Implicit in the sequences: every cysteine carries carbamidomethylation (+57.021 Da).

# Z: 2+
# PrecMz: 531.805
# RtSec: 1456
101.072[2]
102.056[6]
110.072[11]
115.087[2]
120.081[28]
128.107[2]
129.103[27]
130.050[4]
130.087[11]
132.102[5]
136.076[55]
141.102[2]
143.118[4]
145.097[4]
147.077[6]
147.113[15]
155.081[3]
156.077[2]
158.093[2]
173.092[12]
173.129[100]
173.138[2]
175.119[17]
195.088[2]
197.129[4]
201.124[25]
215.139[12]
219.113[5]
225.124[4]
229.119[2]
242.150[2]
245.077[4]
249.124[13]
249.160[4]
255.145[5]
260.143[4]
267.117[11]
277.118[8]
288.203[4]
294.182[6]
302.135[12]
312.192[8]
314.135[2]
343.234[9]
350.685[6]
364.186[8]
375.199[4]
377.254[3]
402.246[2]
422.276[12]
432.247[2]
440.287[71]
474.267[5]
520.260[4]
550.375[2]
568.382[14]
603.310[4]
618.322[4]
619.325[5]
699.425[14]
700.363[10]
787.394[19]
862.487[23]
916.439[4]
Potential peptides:
1. SLYMKPPVK: secure, 99%
Modifications: none | Molecular formula: C50H83N11O12S | Calculated mass: 1061.5943 Da | Intensity explained: 59% | Backbone bonds with an ion: 6 of 8 | Species: Homo sapiens | Termini: one end was not made by the enzyme
Annotation:
ion	m/z
y1 +K	147.113
y3 +PV	343.234
y4 +P	440.287
y5 +K	568.382
y6 +M	699.425
y7 +Y	862.487
b2 +SL	201.124
b3 +Y	364.186
y1-H2O	129.103
y1-NH3	130.087
y4-H2O	422.276
a2	173.129
internal PV	197.129
internal MK	260.143
internal PPV	294.182
internal YMKP	520.260
imm. Y	136.076

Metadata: Species of origin: Homo sapiens. For digestion, trypsin was used. Mass spectrometer: Q Exactive HF. Fragmentation method: HCD.